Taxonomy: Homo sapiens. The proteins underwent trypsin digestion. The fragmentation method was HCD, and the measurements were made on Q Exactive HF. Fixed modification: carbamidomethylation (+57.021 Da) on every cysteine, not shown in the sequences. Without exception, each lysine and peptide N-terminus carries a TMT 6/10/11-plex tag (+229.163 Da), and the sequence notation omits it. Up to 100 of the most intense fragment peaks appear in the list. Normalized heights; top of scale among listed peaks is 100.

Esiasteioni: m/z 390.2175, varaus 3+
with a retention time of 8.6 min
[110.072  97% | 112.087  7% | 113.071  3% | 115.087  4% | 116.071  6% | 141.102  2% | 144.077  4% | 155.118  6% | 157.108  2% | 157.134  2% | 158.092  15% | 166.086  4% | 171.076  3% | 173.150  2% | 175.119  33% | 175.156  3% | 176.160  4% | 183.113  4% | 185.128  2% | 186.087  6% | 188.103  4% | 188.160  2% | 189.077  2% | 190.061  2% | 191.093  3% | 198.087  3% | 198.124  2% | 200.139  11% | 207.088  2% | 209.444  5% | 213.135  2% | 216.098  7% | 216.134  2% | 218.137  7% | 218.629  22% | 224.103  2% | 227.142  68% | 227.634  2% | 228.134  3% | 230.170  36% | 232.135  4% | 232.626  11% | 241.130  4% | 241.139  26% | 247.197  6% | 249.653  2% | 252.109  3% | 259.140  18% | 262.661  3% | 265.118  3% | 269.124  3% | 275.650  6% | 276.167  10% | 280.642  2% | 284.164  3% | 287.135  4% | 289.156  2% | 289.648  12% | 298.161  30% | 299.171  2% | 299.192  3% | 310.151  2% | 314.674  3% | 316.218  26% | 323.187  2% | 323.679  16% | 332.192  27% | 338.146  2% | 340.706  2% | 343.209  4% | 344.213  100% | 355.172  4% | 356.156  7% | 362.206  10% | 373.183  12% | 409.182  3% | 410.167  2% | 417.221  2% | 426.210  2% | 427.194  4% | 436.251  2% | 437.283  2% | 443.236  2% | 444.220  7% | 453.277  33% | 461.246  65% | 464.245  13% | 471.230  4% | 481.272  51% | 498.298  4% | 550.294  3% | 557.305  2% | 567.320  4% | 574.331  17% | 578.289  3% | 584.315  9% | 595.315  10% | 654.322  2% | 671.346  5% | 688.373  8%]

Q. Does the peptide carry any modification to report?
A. None to report.

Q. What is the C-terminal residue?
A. R, arginine.

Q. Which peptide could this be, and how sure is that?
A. NHNIANTR
Match probability: 0.99

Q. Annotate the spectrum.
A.
| m/z | ion |
|---|---|
| 110.07 | imm(H) |
| 112.09 | imm(R-NH3) |
| 157.11 | y1-H2O |
| 157.13 | int IA-CO |
| 158.09 | y1-NH3 |
| 175.12 | y1 |
| 185.13 | int IA |
| 186.09 | int AN |
| 188.10 | int NT-CO |
| 198.09 | int NT-H2O |
| 200.14 | int NI-CO |
| 216.10 | int NT |
| 228.13 | int NI |
| 230.17 | cleaved tag |
| 232.14 | b2-H2O(2+) |
| 232.63 | b2-NH3(2+) |
| 241.14 | b2(2+) |
| 252.11 | int HN |
| 259.14 | y2-NH3 |
| 269.12 | int ANT-H2O |
| 276.17 | y2 |
| 287.14 | int ANT |
| 289.16 | b3-H2O(2+) |
| 289.65 | b3-NH3(2+) |
| 298.16 | b3(2+) |
| 299.17 | int NIA |
| 316.22 | a1 |
| 344.21 | b1 |
| 373.18 | y3-NH3 |
| 443.24 | y4-H2O |
| 444.22 | y4-NH3 |
| 453.28 | a2 |
| 461.25 | y4 |
| 464.25 | b2-NH3 |
| 481.27 | b2 |
| 557.31 | y5-NH3 |
| 567.32 | a3 |
| 574.33 | y5 |
| 578.29 | b3-NH3 |
| 595.32 | b3 |
| 671.35 | y6-NH3 |
| 688.37 | y6 |

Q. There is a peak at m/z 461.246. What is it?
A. Ion y4 is the peak at m/z 461.246: the last 4 residues (ANTR), charge 1+.

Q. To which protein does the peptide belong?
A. Sucrase-isomaltase, intestinal (SI, P14410), residues 1557 to 1564.

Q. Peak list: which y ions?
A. y1, y2, y4, y5 and y6.

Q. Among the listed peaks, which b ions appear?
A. b1, b2 and b3.